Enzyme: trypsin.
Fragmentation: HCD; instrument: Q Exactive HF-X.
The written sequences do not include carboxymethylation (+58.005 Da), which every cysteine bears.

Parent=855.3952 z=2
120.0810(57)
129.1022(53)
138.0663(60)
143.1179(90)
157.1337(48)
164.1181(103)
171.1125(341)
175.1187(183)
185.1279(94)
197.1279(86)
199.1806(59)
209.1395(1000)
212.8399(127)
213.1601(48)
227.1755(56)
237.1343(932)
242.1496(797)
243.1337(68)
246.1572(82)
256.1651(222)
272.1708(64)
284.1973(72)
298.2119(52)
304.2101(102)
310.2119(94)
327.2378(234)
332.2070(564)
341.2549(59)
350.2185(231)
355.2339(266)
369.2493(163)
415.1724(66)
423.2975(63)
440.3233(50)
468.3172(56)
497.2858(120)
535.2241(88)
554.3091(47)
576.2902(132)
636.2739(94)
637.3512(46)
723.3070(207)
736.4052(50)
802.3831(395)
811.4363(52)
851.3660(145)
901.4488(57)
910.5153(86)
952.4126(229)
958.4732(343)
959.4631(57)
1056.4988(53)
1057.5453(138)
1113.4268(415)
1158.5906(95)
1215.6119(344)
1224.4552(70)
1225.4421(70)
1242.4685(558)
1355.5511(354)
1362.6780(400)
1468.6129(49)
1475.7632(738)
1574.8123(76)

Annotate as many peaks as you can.
143.1179 a2+
171.1125 b2+
175.1187 y1+
242.1496 b3+
246.1572 y2+
256.1651 int AAL
298.2119 int ALL
327.2378 a4+
355.2339 b4+
369.2493 int AALL
440.3233 a5+
468.3172 b5+
535.2241 y4+
636.2739 y5+
723.3070 y6+
851.3660 y7+
952.4126 y8+
1056.4988 b10-H2O+
1113.4268 y9+
1224.4552 y10-H2O+
1225.4421 y10-NH3+
1242.4685 y10+
1355.5511 y11+

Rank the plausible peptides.
VAALLECTQSTCQAR, probability 0.99

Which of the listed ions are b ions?
b2, b3, b4 and b5.

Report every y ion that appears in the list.
y1, y2, y4, y5, y6, y7, y8, y9, y10 and y11.

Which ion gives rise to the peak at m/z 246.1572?
m/z 246.1572, ion y2+, the last 2 residues (AR), charge 1+.